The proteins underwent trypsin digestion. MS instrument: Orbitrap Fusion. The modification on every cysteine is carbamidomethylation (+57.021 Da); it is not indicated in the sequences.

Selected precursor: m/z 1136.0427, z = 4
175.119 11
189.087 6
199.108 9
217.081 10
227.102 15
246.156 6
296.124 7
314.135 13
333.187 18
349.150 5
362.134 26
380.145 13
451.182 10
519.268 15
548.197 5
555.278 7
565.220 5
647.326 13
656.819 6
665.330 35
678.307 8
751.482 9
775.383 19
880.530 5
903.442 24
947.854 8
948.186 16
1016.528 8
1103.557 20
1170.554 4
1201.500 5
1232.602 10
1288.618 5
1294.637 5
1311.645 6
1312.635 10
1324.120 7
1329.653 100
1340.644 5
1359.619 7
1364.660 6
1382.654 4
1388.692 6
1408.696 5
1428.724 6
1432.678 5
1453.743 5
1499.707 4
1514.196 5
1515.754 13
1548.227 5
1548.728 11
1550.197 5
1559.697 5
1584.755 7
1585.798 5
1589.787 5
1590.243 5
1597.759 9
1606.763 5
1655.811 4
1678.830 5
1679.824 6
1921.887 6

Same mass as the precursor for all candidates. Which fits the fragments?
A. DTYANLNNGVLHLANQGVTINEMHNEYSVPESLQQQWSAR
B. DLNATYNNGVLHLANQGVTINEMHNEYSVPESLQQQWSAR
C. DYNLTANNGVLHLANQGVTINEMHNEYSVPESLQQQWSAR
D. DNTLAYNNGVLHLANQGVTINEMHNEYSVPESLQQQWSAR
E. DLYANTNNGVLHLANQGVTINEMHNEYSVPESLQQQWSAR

A, that is, DTYANLNNGVLHLANQGVTINEMHNEYSVPESLQQQWSAR. Count of matched b and y ions: 27 for A, 23 for B, 23 for C, 23 for D and 23 for E.

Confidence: 99%
Assignments: 175.119 [y1]; 189.087 [a2]; 199.108 [int. PE-CO]; 217.081 [b2]; 227.102 [int. PE]; 246.156 [y2]; 296.124 [int. PES-H2O]; 314.135 [int. PES]; 333.187 [y3]; 349.150 [int. YAN]; 362.134 [b3-H2O]; 380.145 [b3]; 451.182 [b4]; 519.268 [y4]; 548.197 [b5-NH3]; 555.278 [int. PESLQ]; 565.220 [b5]; 647.326 [y5]; 656.819 [b12(2+)]; 665.330 [y11(2+)]; 678.307 [b6]; 775.383 [y6]; 903.442 [y7]; 1016.528 [y8]; 1103.557 [y9]; 1232.602 [y10]; 1288.618 [y34(3+)]; 1311.645 [y11-H2O]; 1312.635 [b12]; 1324.120 [y22(2+)]; 1329.653 [y11]; 1408.696 [b13-NH3]; 1428.724 [y12]; 1432.678 [b38(3+)]; 1514.196 [y26-H2O(2+)]; 1515.754 [y13]; 1548.227 [b28-H2O(2+)]; 1548.728 [b28-H2O(2+) iso1]; 1597.759 [b29-H2O(2+)]; 1606.763 [b29(2+)]; 1678.830 [y14]; 1679.824 [y14 iso1]; 1921.887 [y16]